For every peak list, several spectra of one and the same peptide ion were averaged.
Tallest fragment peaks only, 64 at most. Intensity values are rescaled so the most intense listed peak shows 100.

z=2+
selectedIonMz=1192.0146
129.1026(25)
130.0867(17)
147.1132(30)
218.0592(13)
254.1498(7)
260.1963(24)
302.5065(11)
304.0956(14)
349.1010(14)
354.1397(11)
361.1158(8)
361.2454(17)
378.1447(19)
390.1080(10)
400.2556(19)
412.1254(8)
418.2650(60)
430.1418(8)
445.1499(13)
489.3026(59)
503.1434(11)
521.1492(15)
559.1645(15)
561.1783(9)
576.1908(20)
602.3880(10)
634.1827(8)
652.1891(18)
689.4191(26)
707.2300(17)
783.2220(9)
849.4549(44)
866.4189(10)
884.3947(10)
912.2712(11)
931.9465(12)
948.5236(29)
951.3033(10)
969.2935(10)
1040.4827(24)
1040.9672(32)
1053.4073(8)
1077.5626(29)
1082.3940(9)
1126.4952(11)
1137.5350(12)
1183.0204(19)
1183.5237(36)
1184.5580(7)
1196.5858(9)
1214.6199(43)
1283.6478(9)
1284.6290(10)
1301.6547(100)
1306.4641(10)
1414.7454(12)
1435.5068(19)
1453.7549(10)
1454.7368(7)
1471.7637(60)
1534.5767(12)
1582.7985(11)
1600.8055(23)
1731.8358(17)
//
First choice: MGDGC(+57.02)MMEGISHEVC(+57.02)SLAGTLK
Conf.: confident, 99%
Alternatives: none close
Formula: C95H159N27O34S5
Monoisotopic mass: 2382.0146 Da
Source protein: Transketolase 1 (tktA, P27302)
Order not fixed by the main ion series: G2-D3
Peak assignments: 129.1026 = y1-H2O, 130.0867 = y1-NH3, 147.1132 = y1, 218.0592 = internal GC(+57.02), 260.1963 = y2, 304.0956 = b3, 349.1010 = internal GC(+57.02)M, 354.1397 = internal SHE, 361.1158 = b4, 361.2454 = y3, 390.1080 = internal GDGC(+57.02), 400.2556 = y4-H2O, 418.2650 = y4, 489.3026 = y5, 503.1434 = b5-H2O, 521.1492 = b5, 602.3880 = y6, 634.1827 = b6-H2O, 652.1891 = b6, 689.4191 = y7, 783.2220 = b7, 849.4549 = y8, 866.4189 = y16^2+, 912.2712 = b8, 931.9465 = y17^2+, 948.5236 = y9, 969.2935 = b9, 1040.4827 = y19^2+, 1040.9672 = y19^2+ 13C, 1053.4073 = b20-H2O^2+, 1077.5626 = y10, 1082.3940 = b10, 1126.4952 = y21^2+, 1183.0204 = parent-H2O^2+, 1183.5237 = parent-H2O^2+ 13C, 1214.6199 = y11, 1283.6478 = y12-H2O, 1284.6290 = y12-NH3, 1301.6547 = y12, 1306.4641 = b12, 1414.7454 = y13, 1435.5068 = b13, 1453.7549 = y14-H2O, 1454.7368 = y14-NH3, 1471.7637 = y14, 1534.5767 = b14, 1582.7985 = y15-H2O, 1600.8055 = y15, 1731.8358 = y16

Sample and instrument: Biological source: Escherichia coli. The data were collected using HCD fragmentation.